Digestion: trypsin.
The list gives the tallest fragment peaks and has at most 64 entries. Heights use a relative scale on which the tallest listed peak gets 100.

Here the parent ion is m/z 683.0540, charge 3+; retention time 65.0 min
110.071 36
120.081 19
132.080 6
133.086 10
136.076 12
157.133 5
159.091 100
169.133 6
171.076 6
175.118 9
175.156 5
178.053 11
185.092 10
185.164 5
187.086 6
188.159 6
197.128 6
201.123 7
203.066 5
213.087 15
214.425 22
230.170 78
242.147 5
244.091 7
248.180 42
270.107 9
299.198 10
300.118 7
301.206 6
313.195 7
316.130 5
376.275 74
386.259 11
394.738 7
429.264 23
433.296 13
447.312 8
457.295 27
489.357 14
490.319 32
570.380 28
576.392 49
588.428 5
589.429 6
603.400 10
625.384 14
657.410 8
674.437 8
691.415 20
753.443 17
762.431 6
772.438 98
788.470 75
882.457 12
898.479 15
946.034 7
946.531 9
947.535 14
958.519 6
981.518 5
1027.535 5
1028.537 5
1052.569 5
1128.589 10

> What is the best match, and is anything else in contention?
1) (+229.16)-GVALSDWSTLPDSLK(+229.16)	0.99

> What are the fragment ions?
376.275 y1
489.357 y2
576.392 y3
691.415 y4
788.470 y5
394.738 y5(2+)
386.259 b2
457.295 b3
570.380 b4
657.410 b5
772.438 b6
958.519 b7
1027.535 b8-H2O
1128.589 b9-H2O
185.092 internal PD-CO
201.123 internal LS
203.066 internal SD
213.087 internal PD
300.118 internal PDS
159.091 imm(W)
230.170 cleaved tag
1028.537 b8-H2O+i

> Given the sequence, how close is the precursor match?
Using the theoretical m/z of 683.0540, one obtains an error of -0.1 ppm.

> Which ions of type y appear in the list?
y1, y2, y3, y4 and y5.

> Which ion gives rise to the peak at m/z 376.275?
What appears at m/z 376.275 is y1, namely the last residue (K), charge 1+.